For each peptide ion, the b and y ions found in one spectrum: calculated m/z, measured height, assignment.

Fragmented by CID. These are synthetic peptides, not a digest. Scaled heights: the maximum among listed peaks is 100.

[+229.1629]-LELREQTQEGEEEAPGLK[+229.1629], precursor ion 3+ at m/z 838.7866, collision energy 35
1871.918 Th, 3 = b14
1800.881 Th, 2 = b13
1644.828 Th, 1 = y13
1542.796 Th, 1 = b11
1516.769 Th, 1 = y12
1356.732 Th, 2 = b9
1287.663 Th, 2 = y10
1227.689 Th, 2 = b8
1158.620 Th, 10 = y9
1101.599 Th, 2 = y8
1099.631 Th, 2 = b7
1086.553 Th, 6 = y17++
1070.042 Th, 8 = b17++
1022.031 Th, 17 = y16++
1013.500 Th, 5 = b16++
998.583 Th, 2 = b6
984.989 Th, 2 = b15++
972.556 Th, 8 = y7
965.489 Th, 2 = y15++
936.463 Th, 100 = b14++
900.944 Th, 78 = b13++
887.439 Th, 10 = y14++
870.525 Th, 2 = b5
843.514 Th, 5 = y6
822.918 Th, 5 = y13++
771.902 Th, 18 = b11++
758.888 Th, 2 = y12++
741.482 Th, 1 = b4
714.471 Th, 25 = y5
708.364 Th, 3 = y11++
707.380 Th, 5 = b10++
678.870 Th, 32 = b9++
644.335 Th, 35 = y10++
643.434 Th, 95 = y4
614.348 Th, 7 = b8++
585.381 Th, 2 = b3
550.319 Th, 1 = b7++
546.381 Th, 10 = y3
499.795 Th, 2 = b6++
489.360 Th, 7 = y2
486.782 Th, 2 = y7++
472.297 Th, 10 = b2
435.766 Th, 1 = b5++
422.260 Th, 1 = y6++
376.276 Th, 12 = y1
371.245 Th, 1 = b4++
357.739 Th, 1 = y5++
343.254 Th, 3 = b1
322.221 Th, 5 = y4++

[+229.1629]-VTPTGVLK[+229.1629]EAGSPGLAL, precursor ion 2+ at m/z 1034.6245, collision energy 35
1740.010 Th, 11 = y16
1696.005 Th, 1 = b13
1638.963 Th, 20 = y15
1598.952 Th, 21 = b12
1541.910 Th, 1 = y14
1511.920 Th, 6 = b11
1454.898 Th, 7 = b10
1440.862 Th, 5 = y13
1383.841 Th, 11 = y12
1284.772 Th, 9 = y11
1254.819 Th, 8 = b8
1171.688 Th, 10 = y10
969.077 Th, 92 = b16++
933.559 Th, 100 = b15++
897.561 Th, 10 = b7
877.017 Th, 31 = b14++
848.506 Th, 4 = b13++
819.985 Th, 2 = y15++
799.980 Th, 78 = b12++
784.477 Th, 12 = b6
756.464 Th, 28 = b11++
727.953 Th, 23 = b10++
692.434 Th, 17 = b9++
685.408 Th, 6 = b5
628.387 Th, 8 = b4
614.351 Th, 2 = y7
557.329 Th, 1 = y6
470.297 Th, 13 = y5
430.286 Th, 15 = b2
329.239 Th, 8 = b1

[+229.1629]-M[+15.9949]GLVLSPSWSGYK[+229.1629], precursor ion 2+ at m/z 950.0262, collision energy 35
1523.777 Th, 11 = b12
1522.847 Th, 11 = y12
1352.741 Th, 22 = y10
1253.673 Th, 56 = y9
1140.589 Th, 78 = y8
1053.557 Th, 100 = y7
869.472 Th, 11 = y5
846.496 Th, 33 = b6
759.464 Th, 22 = b5
683.393 Th, 22 = y4
646.380 Th, 22 = b4
596.361 Th, 11 = y3
547.311 Th, 11 = b3
376.276 Th, 11 = y1

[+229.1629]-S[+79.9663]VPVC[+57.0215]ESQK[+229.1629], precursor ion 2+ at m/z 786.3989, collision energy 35
1196.522 Th, 2 = b8
1175.629 Th, 21 = y8
1076.561 Th, 100 = y7
981.431 Th, 7 = b6
979.508 Th, 1 = y6
880.440 Th, 11 = y5
852.389 Th, 2 = b5
720.409 Th, 6 = y4
692.358 Th, 9 = b4
591.366 Th, 14 = y3
538.784 Th, 3 = y7++
504.334 Th, 4 = y2
496.237 Th, 3 = b2
397.169 Th, 10 = b1
376.276 Th, 7 = y1

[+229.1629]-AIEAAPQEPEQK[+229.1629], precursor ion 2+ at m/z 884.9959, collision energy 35
1468.785 Th, 6 = y11
1393.716 Th, 3 = b11
1355.700 Th, 10 = y10
1265.657 Th, 5 = b10
1226.658 Th, 17 = y9
1155.621 Th, 20 = y8
1084.584 Th, 100 = y7
1039.562 Th, 27 = b8
987.531 Th, 2 = y6
910.520 Th, 6 = b7
859.472 Th, 8 = y5
782.461 Th, 2 = b6
730.430 Th, 49 = y4
685.408 Th, 87 = b5
633.377 Th, 1 = y3
614.371 Th, 44 = b4
613.833 Th, 3 = y9++
543.334 Th, 31 = b3
542.795 Th, 3 = y7++
504.334 Th, 9 = y2
414.291 Th, 10 = b2
376.276 Th, 6 = y1
301.207 Th, 6 = b1

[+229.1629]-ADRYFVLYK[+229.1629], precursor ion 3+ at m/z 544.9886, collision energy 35
1257.683 Th, 3 = b8
1094.620 Th, 9 = b7
1061.623 Th, 15 = y6
981.536 Th, 13 = b6
898.560 Th, 9 = y5
882.467 Th, 7 = b5
751.492 Th, 34 = y4
735.399 Th, 2 = b4
666.879 Th, 14 = y8++
652.423 Th, 100 = y3
629.345 Th, 43 = b8++
609.366 Th, 60 = y7++
572.335 Th, 27 = b3
547.813 Th, 10 = b7++
531.315 Th, 4 = y6++
491.271 Th, 53 = b6++
449.784 Th, 1 = y5++
441.737 Th, 31 = b5++
416.234 Th, 48 = b2
376.276 Th, 85 = y1
368.203 Th, 7 = b4++
326.715 Th, 2 = y3++
301.207 Th, 13 = b1
286.671 Th, 31 = b3++
270.173 Th, 1 = y2++

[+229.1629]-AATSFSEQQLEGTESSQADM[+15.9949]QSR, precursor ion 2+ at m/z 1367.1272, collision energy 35
1810.787 Th, 10 = y16
1795.855 Th, 10 = b15
1708.823 Th, 30 = b14
1579.780 Th, 20 = b13
1554.670 Th, 20 = y14
1478.732 Th, 10 = b12
1441.586 Th, 30 = y13
1421.711 Th, 100 = b11
1312.543 Th, 80 = y12
1292.668 Th, 80 = b10
1179.584 Th, 60 = b9
1154.474 Th, 10 = y10
1051.526 Th, 40 = b8
1025.432 Th, 30 = y9
923.467 Th, 50 = b7
905.897 Th, 10 = y16++
794.425 Th, 20 = b6
707.393 Th, 20 = b5
560.324 Th, 10 = b4
537.245 Th, 30 = y4
473.292 Th, 60 = b3

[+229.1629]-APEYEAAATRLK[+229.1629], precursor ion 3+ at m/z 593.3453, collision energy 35
1088.662 Th, 1 = y8
1032.520 Th, 2 = b8
961.483 Th, 4 = b7
890.446 Th, 4 = b6
888.583 Th, 2 = y6
819.409 Th, 17 = b5
817.546 Th, 3 = y5
746.509 Th, 2 = y4
739.414 Th, 100 = y11++
701.880 Th, 10 = b11++
690.366 Th, 6 = b4
645.461 Th, 14 = y3
626.367 Th, 23 = y9++
544.835 Th, 4 = y8++
527.303 Th, 15 = b3
489.360 Th, 15 = y2
480.314 Th, 43 = y7++
444.795 Th, 2 = y6++
409.276 Th, 3 = y5++
376.276 Th, 15 = y1
373.758 Th, 2 = y4++
301.207 Th, 13 = b1

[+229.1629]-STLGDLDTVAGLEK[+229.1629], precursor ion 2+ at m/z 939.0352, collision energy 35
1560.868 Th, 6 = y13
1501.795 Th, 19 = b13
1459.821 Th, 7 = y12
1372.752 Th, 9 = b12
1346.736 Th, 22 = y11
1289.715 Th, 7 = y10
1259.668 Th, 8 = b11
1202.647 Th, 20 = b10
1174.688 Th, 65 = y9
1131.609 Th, 18 = b9
1061.604 Th, 18 = y8
1032.541 Th, 12 = b8
946.577 Th, 47 = y7
931.493 Th, 28 = b7
845.529 Th, 11 = y6
816.466 Th, 14 = b6
746.461 Th, 41 = y5
703.382 Th, 100 = b5
675.424 Th, 32 = y4
618.402 Th, 7 = y3
588.355 Th, 8 = b4
531.334 Th, 11 = b3
505.318 Th, 15 = y2
473.792 Th, 1 = y7++
418.250 Th, 9 = b2
376.276 Th, 26 = y1
317.202 Th, 4 = b1

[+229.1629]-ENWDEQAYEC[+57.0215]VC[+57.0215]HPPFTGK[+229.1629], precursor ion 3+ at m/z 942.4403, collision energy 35
1950.795 Th, 3 = b13
1813.736 Th, 6 = b12
1723.813 Th, 2 = y12
1653.705 Th, 8 = b11
1554.637 Th, 3 = b10
1394.606 Th, 11 = b9
1271.677 Th, 2 = y9
1265.564 Th, 10 = b8
1234.054 Th, 3 = y18++
1225.523 Th, 5 = b18++
1177.033 Th, 2 = y17++
1172.608 Th, 5 = y8
1146.488 Th, 2 = b16++
1102.500 Th, 19 = b7
1083.993 Th, 2 = y16++
1031.463 Th, 10 = b6
1026.479 Th, 11 = y15++
1024.427 Th, 3 = b14++
1012.578 Th, 6 = y7
975.901 Th, 6 = b13++
961.958 Th, 10 = y14++
903.405 Th, 8 = b5
897.929 Th, 5 = y13++
875.519 Th, 100 = y6
862.410 Th, 6 = y12++
780.879 Th, 3 = y11++
778.466 Th, 22 = y5
774.362 Th, 19 = b4
716.357 Th, 5 = y10++
681.413 Th, 8 = y4
659.335 Th, 5 = b3
636.342 Th, 2 = y9++
586.808 Th, 3 = y8++
534.345 Th, 6 = y3
473.256 Th, 5 = b2
438.263 Th, 17 = y6++
433.297 Th, 5 = y2
376.276 Th, 8 = y1
359.213 Th, 3 = b1

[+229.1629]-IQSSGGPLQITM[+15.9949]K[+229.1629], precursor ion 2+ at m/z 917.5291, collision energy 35
1491.804 Th, 40 = y12
1363.745 Th, 40 = y11
1311.747 Th, 40 = b11
1276.713 Th, 20 = y10
1210.699 Th, 80 = b10
1189.681 Th, 40 = y9
1132.660 Th, 40 = y8
1097.615 Th, 100 = b9
1075.638 Th, 40 = y7
969.557 Th, 60 = b8
865.501 Th, 40 = y5
759.420 Th, 80 = b6
737.443 Th, 40 = y4
702.398 Th, 40 = b5
645.377 Th, 40 = b4
624.359 Th, 60 = y3
558.345 Th, 60 = b3
523.311 Th, 20 = y2
471.313 Th, 80 = b2
376.276 Th, 40 = y1
343.254 Th, 60 = b1

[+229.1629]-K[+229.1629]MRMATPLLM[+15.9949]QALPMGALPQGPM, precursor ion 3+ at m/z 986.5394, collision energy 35
1356.254 Th, 11 = b21++
1327.743 Th, 9 = b20++
1215.187 Th, 100 = b18++
1158.645 Th, 15 = b17++
1123.126 Th, 1 = b16++
1111.564 Th, 1 = y11
1094.616 Th, 4 = b15++
998.480 Th, 6 = y10
924.027 Th, 16 = b12++
888.509 Th, 3 = b11++
824.479 Th, 2 = b10++
750.962 Th, 2 = b9++
642.328 Th, 2 = y6
529.244 Th, 17 = y5

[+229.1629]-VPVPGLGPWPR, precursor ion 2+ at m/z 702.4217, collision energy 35
1132.672 Th, 3 = b9
1075.605 Th, 100 = y10
978.552 Th, 1 = y9
879.484 Th, 14 = y8
849.540 Th, 3 = b7
792.518 Th, 2 = b6
679.434 Th, 1 = b5
612.325 Th, 2 = y5
555.304 Th, 1 = y4
525.360 Th, 6 = b3
440.245 Th, 2 = y8++
426.291 Th, 2 = b2
329.239 Th, 31 = b1

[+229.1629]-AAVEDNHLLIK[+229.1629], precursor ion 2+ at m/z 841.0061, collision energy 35
1380.805 Th, 3 = y10
1309.768 Th, 6 = y9
1305.736 Th, 13 = b10
1210.699 Th, 9 = y8
1192.652 Th, 16 = b9
1081.657 Th, 25 = y7
1079.568 Th, 18 = b8
966.484 Th, 66 = b7
852.587 Th, 11 = y5
829.425 Th, 14 = b6
715.528 Th, 100 = y4
690.906 Th, 1 = y10++
653.372 Th, 4 = b10++
605.853 Th, 3 = y8++
602.444 Th, 50 = y3
600.355 Th, 20 = b4
596.830 Th, 14 = b9++
541.332 Th, 3 = y7++
540.288 Th, 12 = b8++
489.360 Th, 39 = y2
483.746 Th, 20 = b7++
471.313 Th, 21 = b3
376.276 Th, 70 = y1
372.244 Th, 25 = b2
301.207 Th, 16 = b1